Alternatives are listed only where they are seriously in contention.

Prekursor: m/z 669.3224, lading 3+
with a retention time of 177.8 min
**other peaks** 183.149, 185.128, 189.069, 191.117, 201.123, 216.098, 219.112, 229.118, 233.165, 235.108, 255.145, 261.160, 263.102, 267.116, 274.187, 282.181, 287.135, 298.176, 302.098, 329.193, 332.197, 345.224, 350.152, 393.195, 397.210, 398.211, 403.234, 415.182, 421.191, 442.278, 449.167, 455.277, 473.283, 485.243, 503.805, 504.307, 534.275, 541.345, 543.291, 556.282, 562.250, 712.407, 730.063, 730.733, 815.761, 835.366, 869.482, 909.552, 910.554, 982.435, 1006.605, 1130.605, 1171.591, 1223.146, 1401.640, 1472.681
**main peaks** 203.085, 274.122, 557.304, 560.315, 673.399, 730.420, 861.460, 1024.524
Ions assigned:
274.187 y2
345.224 y3
473.283 y4
560.315 y5
673.399 y6
730.420 y7
861.460 y8
1024.524 y9
1171.591 y10
1401.640 y12
1472.681 y13
203.085 b2
274.122 b3
421.191 b4
534.275 b5
835.366 b8
982.435 b9
543.291 y5-NH3
712.407 y7-H2O
393.195 a4
185.128 int(LA)
189.069 int(MG)
191.117 int(AF-CO)
201.123 int(LS)
216.098 int(SQ)
219.112 int(AF)
233.165 int(FL-CO)
235.108 int(DF-CO)
261.160 int(FL)
263.102 int(DF)
287.135 int(SQA)
302.098 int(ADD)
332.197 int(AFL)
350.152 int(MAF)
403.234 int(AFLA)
415.182 int(LADD)
449.167 int(ADDF)
Candidate: AMAFLADDFYMGLSQAVR (0.99)
Mass error: +0.8 ppm
Intensity explained: 75%
Bond coverage: 14 of 17
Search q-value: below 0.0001
Taxon: Chlorobaculum tepidum
Observed mass: 2004.945 Da
Residues the ladder does not order: A1-M2, V17-R18

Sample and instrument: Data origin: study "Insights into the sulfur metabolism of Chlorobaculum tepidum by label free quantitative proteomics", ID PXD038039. Species sampled: Chlorobaculum tepidum TLS. Experimental condition: material: whole cell lysate; time: 20 hours post incubation. Proteolysis was carried out with trypsin. Note that fragmentation was by HCD.